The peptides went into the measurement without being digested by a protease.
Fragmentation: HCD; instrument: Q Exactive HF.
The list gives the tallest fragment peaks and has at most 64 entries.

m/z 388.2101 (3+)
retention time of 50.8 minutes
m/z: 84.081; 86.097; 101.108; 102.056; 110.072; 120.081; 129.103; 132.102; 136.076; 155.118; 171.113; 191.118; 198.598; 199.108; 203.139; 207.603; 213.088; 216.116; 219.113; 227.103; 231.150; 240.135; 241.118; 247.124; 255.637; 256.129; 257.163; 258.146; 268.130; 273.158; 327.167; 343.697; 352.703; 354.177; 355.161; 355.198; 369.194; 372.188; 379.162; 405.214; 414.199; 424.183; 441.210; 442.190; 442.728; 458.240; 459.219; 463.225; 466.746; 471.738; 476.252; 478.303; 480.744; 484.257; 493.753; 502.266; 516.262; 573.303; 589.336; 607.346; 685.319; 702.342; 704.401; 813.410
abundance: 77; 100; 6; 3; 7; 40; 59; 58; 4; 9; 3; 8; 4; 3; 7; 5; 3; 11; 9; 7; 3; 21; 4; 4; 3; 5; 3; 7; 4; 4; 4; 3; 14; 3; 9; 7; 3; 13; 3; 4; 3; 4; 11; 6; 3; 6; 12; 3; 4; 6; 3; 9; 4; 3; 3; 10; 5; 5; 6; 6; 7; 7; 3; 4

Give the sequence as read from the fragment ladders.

Precursor m/z = 388.2101, charge = 3+, neutral mass = 1161.608 Da.

Here is the y series, read from the C-terminus and starting from water plus a proton (19.018):
y1 132.102: +113.084 = L/I
y2 203.139: +71.037 = A
y4 478.303: +275.164 = possibly F + K (order not shown)
y5 607.346: +129.043 = E
y6 704.401: +97.055 = P
Delta (MH+ - last y): 458.21 = a gap, left open

b ladder, read from the N-terminal end, beginning with a proton (1.007):
b2 258.146: +257.139 = possibly E + K, or R + T (order not shown)
b3 372.188: +114.042 = N
b4 459.219: +87.031 = S
b6 685.319: +226.100 = possibly E + P (order not shown)
b7 813.410: +128.091 = K
The whole peptide (MH+ - H2O) lies 331.20 above the last b ion, matching a gap, left open

Joining the ladders at b 813.410 and y 203.139: 147.07 = F

Combined: <gap 257.139>NSPEKFAL. These steps give only the mass of each gap. Any L could be I.

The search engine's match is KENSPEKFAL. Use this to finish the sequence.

257.139 = KE (calculated 257.138)
Its calculated mass is 1161.603 Da, and the precursor gives 1161.608.

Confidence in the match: 99%
Fragment assignments: 84.081 K-NH3 immonium; 86.097 L/I immonium; 101.108 a1; 102.056 E immonium; 120.081 F immonium; 132.102 y1; 191.118 internal-FA-CO; 199.108 internal-PE-CO; 203.139 y2; 219.113 internal-FA; 227.103 internal-PE; 240.135 b2-H2O; 241.118 b2-NH3; 258.146 b2; 343.697 y6-H2O²⁺; 352.703 y6²⁺; 354.177 b3-H2O; 355.161 b3-NH3; 355.198 internal-PEK; 372.188 b3; 405.214 internal-EKF; 441.210 b4-H2O; 442.190 b4-NH3; 459.219 b4; 471.738 b8-H2O²⁺; 476.252 internal-EKFA; 478.303 y4; 480.744 b8²⁺; 502.266 internal-PEKF; 516.262 b9²⁺; 573.303 internal-PEKFA; 589.336 y5-H2O; 607.346 y5; 685.319 b6; 704.401 y6; 813.410 b7